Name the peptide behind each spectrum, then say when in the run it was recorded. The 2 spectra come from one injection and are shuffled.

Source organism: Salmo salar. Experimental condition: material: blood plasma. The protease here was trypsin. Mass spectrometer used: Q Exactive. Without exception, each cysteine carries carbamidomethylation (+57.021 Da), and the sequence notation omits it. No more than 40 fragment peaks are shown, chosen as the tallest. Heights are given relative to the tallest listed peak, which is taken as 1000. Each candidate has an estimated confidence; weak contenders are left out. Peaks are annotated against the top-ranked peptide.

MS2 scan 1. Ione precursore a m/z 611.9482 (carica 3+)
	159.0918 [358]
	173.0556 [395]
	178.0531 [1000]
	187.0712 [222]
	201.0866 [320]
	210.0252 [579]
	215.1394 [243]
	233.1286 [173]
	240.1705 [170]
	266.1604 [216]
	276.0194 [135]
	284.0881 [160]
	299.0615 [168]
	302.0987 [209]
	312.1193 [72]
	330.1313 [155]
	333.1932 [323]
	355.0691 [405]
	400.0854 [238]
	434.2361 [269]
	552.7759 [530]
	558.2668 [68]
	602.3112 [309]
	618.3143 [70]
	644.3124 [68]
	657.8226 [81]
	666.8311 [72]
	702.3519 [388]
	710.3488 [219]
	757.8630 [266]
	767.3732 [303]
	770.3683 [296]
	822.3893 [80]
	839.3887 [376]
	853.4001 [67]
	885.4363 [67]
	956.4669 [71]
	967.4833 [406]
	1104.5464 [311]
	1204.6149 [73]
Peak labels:
mz,ion
333.1932,y2
434.2361,y3
710.3488,y5
839.3887,y6
967.4833,y7
1104.5464,y8
552.7759,y8^2
602.3112,y9^2
666.8311,y10^2
702.3519,y11^2
173.0556,b2
302.0987,b3
657.8226,y10-H2O^2
757.8630,y12-H2O^2
822.3893,y13-H2O^2
284.0881,b3-H2O
187.0712,internal GE
201.0866,internal EA
266.1604,internal HK
312.1193,internal EEA-H2O
330.1313,internal EEA
159.0918,imm W
Hits:
1. DGEEAEVHKEFETWK (99%)
tR = 60.8 min

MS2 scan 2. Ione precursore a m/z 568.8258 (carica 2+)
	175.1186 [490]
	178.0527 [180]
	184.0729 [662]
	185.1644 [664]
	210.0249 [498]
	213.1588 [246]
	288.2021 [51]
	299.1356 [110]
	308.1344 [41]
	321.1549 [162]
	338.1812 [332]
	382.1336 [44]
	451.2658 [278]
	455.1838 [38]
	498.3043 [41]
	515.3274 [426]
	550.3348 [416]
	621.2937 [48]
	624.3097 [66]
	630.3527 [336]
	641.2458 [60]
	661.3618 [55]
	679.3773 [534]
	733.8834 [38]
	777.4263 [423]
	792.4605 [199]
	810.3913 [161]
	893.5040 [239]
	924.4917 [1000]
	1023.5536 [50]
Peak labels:
mz,ion
175.1186,y1
288.2021,y2
515.3274,y4
630.3527,y5
777.4263,y6
924.4917,y7
1023.5536,y8
213.1588,b2
498.3043,y4-NH3
185.1644,a2
Hits:
1. LVFFN(+0.98)NLLR (99%)
tR = 115.8 min